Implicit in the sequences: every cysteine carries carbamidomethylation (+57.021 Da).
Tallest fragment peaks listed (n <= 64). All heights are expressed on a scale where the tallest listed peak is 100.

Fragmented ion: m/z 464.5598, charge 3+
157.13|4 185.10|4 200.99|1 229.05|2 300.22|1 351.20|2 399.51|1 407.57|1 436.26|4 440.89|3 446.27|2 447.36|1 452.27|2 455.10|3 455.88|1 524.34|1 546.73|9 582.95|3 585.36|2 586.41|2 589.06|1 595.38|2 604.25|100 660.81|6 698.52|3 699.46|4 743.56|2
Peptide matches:
1. ALDYMYEIAHR[Label:13C(6)15N(4)] 99%
Calculated mass: 1390.6579 Da; Protein match: Putative dipeptidase SAV1751 (SAV1751, Q7A2R1); Protein positions: 45-55; Order not shown by the fragments: L2-D3, Y4-R11
Labelled peaks: [(546.73, "y8^2+"), (660.81, "y10^2+"), (440.89, "y10^3+"), (157.13, "a2"), (604.25, "y9^2+ or b10^2+")]

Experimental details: The sample under study is from Staphylococcus aureus subsp. aureus str. Newman. Experimental condition: strain: Newman; material: cells; medium: chemically defined medium without methionine; treatment: methionine addition after methionine deprivation; dose: 10 mM methionine. Proteins were proteolysed with trypsin. Fragment m/z values are accurate only to about 0.5.